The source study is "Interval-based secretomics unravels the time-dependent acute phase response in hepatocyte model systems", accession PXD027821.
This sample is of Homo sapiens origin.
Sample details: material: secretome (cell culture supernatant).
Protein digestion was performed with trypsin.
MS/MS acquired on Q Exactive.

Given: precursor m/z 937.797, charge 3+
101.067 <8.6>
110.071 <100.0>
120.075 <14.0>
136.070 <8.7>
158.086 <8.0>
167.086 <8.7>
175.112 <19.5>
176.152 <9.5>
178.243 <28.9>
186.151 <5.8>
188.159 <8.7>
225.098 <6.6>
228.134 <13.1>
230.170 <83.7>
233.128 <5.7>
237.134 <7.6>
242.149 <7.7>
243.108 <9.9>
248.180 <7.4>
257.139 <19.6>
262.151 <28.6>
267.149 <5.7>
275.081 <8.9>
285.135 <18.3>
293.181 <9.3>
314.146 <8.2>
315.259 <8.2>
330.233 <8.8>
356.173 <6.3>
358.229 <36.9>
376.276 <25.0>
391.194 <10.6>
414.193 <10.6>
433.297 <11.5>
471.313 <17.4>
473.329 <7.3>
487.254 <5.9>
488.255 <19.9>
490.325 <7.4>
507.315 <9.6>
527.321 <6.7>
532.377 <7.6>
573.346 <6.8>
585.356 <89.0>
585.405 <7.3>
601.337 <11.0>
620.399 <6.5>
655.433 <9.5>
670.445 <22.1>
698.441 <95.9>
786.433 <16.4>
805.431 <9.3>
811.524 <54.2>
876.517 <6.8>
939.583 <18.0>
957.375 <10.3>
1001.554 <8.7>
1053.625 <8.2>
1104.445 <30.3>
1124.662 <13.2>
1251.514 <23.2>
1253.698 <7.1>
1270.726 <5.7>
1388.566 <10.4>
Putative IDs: {"[+229.1629]-QLNIIQNAEAVHFFC[+57.0215]NYEESR": 0.99}
Mods: a TMT 6/10/11-plex tag on the N-terminus and carbamidomethylation on C15
Molecular formula: C121[13C]4H188N33[15N]O38S
Protein: 4-aminobutyrate aminotransferase, mitochondrial (ABAT, P80404)
Taxon: Homo sapiens
Precursor neutral mass: 2810.369 Da
Stretches of unproven order: A10-V11, C15-E18, S20-R21
Fragment matches: 262.15 (y2); 391.19 (y3); 957.38 (y7); 1104.45 (y8); 1251.51 (y9); 1388.57 (y10); 358.23 (b1); 471.31 (b2); 585.36 (b3); 698.44 (b4); 811.52 (b5); 939.58 (b6); 1053.63 (b7); 1124.66 (b8); 1253.70 (b9); 330.23 (a1); 670.45 (a4); 228.13 (internal LN); 237.13 (internal VH); 242.15 (internal IQ); 243.11 (internal QN); 257.14 (internal HF-CO); 275.08 (internal C[+57.0215]N); 285.14 (internal HF); 314.15 (internal QNA); 110.07 (immonium H); 230.17 (cleaved tag)